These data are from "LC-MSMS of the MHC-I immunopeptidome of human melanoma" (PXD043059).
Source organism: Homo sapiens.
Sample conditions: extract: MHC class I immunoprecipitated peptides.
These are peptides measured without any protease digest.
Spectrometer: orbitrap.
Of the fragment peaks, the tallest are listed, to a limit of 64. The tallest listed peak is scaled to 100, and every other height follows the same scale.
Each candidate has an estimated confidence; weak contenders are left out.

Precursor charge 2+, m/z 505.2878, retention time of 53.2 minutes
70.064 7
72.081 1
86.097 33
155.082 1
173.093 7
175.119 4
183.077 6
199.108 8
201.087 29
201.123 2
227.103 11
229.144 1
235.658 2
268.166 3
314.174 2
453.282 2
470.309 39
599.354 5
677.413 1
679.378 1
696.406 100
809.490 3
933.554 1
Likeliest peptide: EAIPEPVVR
Confidence: high
Molecular formula: C45H76N12O14 | Share of listed intensity explained: 96% | Backbone bonds with an ion: 5 of 8 | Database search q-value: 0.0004 | Measured neutral mass: 1008.561 Da | Residues the ladder does not order: E1-A2, P6-V8
Fragment matches:
70.064 7 imm(P)
72.081 1 imm(V)
86.097 33 imm(L/I)
155.082 1 n/a
173.093 7 a2
175.119 4 y1
183.077 6 b2-H2O
199.108 8 internal PE-CO
201.087 29 b2
201.123 2 n/a
227.103 11 internal PE
229.144 1 n/a
235.658 2 y4++
268.166 3 n/a
314.174 2 b3
453.282 2 y4-NH3
470.309 39 y4
599.354 5 y5
677.413 1 n/a
679.378 1 y6-NH3
696.406 100 y6
809.490 3 y7
933.554 1 n/a